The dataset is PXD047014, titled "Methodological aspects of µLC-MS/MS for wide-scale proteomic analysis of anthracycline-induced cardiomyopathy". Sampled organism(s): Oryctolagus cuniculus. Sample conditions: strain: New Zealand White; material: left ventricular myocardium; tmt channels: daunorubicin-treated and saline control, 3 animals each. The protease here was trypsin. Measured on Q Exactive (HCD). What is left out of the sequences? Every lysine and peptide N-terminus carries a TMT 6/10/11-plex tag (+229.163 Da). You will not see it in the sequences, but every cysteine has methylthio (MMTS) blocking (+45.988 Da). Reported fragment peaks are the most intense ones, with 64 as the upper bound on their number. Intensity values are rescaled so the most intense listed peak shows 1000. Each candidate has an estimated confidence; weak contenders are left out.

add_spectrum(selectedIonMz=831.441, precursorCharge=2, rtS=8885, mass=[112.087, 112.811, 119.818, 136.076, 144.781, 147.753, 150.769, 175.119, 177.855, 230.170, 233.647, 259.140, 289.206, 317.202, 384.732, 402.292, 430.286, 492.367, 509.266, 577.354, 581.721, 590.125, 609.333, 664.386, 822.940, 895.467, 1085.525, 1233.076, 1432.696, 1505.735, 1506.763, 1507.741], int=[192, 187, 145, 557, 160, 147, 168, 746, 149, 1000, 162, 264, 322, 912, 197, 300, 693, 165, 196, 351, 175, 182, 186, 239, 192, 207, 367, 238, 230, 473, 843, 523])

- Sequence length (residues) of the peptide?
  Residue count: 14.

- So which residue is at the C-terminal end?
  Arginine (R)

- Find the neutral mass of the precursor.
  Computed: 1660.867 Da. Method: (m/z − 1.00728) × 2.

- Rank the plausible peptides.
  SLFSSGSGTAYVTR
Certainty: 99%

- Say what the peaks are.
  * 175.12 = y1 +R
* 609.33 = y5
* 1085.53 = y11
* 317.20 = b1 +S
* 430.29 = b2 +L
* 577.35 = b3 +F
* 664.39 = b4 +S
* 895.47 = b7 +SGS
* 259.14 = y2-NH3
* 289.21 = a1
* 402.29 = a2
* 112.09 = Imm-R-NH3
* 136.08 = Imm-Y
* 230.17 = whole tag

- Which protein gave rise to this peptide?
  Vimentin (VIM, G1SWS9), residues 51 to 64.

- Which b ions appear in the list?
  b1, b2, b3, b4 and b7.

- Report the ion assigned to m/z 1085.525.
  m/z 1085.525, ion y11, the last 11 residues (SSGSGTAYVTR), charge 1+.